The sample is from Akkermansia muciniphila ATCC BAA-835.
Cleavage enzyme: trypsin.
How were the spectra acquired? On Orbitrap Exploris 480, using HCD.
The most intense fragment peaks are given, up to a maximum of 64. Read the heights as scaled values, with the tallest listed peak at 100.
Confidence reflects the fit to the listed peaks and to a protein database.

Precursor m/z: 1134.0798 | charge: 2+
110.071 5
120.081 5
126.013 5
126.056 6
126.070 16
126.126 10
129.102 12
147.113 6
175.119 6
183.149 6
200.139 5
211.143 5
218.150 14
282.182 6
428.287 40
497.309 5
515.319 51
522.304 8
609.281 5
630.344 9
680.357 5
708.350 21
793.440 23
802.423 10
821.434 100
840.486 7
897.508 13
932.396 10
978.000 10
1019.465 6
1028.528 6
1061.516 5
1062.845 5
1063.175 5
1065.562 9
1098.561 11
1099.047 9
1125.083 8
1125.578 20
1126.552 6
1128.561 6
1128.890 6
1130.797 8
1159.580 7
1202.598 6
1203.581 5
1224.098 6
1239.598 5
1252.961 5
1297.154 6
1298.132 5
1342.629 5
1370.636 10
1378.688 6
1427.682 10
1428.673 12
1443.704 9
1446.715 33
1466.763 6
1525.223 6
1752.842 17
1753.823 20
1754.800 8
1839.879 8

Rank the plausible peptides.
GRTMYVIPFC[Propionamide]MGPLDSPLAK
Confidence: high

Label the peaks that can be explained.
821.434 b7
515.319 y5
428.287 y4
1446.715 y13
793.440 a7
708.350 b6
1125.578 p-17^2
1752.842 b15
218.150 y2
897.508 y9
129.102 y1-18
1428.673 y13-18
1370.636 b11
1427.682 b12
1065.562 b9
630.344 y6
1125.083 p-18^2
1839.879 b16
840.486 y8
282.182 PLA internal
1202.598 y11
147.113 y1
183.149 IP-28 internal
1028.528 y10
680.357 a6
211.143 IP internal
609.281 b5
1239.598 b10
120.081 imm(F)
497.309 y5-18
200.139 y2-18